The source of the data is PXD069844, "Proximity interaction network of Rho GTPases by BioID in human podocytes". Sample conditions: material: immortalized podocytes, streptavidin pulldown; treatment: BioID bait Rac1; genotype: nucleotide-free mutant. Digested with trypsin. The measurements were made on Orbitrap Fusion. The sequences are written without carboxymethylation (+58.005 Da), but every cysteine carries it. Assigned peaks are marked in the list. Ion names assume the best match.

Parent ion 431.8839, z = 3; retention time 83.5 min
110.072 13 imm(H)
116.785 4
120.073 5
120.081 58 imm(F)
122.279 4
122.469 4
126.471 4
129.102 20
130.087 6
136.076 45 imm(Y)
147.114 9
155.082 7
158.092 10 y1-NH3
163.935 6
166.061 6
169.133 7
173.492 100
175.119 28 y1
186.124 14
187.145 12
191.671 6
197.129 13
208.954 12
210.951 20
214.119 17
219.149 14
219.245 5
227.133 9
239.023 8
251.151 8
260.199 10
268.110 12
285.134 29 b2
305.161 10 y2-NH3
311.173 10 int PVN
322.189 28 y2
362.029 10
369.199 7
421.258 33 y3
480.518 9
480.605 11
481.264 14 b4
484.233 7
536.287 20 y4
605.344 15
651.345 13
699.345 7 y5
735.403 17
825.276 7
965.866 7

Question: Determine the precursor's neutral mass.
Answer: Evaluating 3 × (m/z − 1.00728) gives 1292.630 Da.

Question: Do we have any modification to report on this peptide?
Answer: No, nothing to report.

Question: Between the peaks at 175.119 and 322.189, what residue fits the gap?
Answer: The residue matching the gap of 147.070 is phenylalanine (F), residue mass 147.068.

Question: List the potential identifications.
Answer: FHPVNYDVFR (prob. 99%)

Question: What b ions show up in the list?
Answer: b2 and b4.

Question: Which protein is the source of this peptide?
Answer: Rho GTPase-activating protein 5 (ARHGAP5, Q13017), residues 1377 to 1386.